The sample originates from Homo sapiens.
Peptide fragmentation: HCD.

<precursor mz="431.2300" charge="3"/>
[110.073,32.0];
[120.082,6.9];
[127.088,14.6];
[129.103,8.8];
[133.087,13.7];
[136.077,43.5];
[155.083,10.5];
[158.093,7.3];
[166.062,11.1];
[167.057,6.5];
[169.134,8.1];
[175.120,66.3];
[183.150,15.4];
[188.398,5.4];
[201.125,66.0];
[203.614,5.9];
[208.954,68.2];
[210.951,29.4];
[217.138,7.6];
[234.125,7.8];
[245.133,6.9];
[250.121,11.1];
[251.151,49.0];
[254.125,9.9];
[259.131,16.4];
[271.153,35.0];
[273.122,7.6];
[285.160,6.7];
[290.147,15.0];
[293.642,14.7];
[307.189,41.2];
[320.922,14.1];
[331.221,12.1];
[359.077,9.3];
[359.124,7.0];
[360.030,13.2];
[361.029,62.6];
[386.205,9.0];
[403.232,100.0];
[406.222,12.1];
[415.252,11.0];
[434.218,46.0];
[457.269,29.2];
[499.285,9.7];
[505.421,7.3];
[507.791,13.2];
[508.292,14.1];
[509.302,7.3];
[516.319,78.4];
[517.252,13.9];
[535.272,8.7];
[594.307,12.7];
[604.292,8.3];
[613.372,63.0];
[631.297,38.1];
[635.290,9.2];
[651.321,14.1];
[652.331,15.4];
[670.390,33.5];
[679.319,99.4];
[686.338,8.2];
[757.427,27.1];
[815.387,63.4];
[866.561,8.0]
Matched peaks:
- 175.120: y1 +R
- 290.147: y2 +D
- 403.232: y3 +L
- 516.319: y4 +L
- 613.372: y5 +P
- 307.189: y5²⁺
- 670.390: y6 +G
- 757.427: y7 +S
- 271.153: b2 +RN
- 434.218: b3 +Y
- 535.272: b4 +T
- 679.319: b6 +SG
- 158.093: y1-NH3
- 273.122: y2-NH3
- 386.205: y3-NH3
- 499.285: y4-NH3
- 254.125: b2-NH3
- 517.252: b4-H2O
- 259.131: b4-H2O²⁺
- 604.292: b5-H2O
- 406.222: a3
- 651.321: a6
- 127.088: internal-GP-CO
- 155.083: internal-GP
- 136.077: imm Y
Candidate: RNYTSGPLLDR (high, 90%)
Chemical formula: C55H90N18O18
Calculated mass: 1290.6680 Da
Matched intensity: 52%
Bond coverage: 9 of 10
From protein: Inositol oxygenase (MIOX, Q9UGB7)
Residues: 29-39
Organism: Homo sapiens
Residues the ladder does not order: R1-N2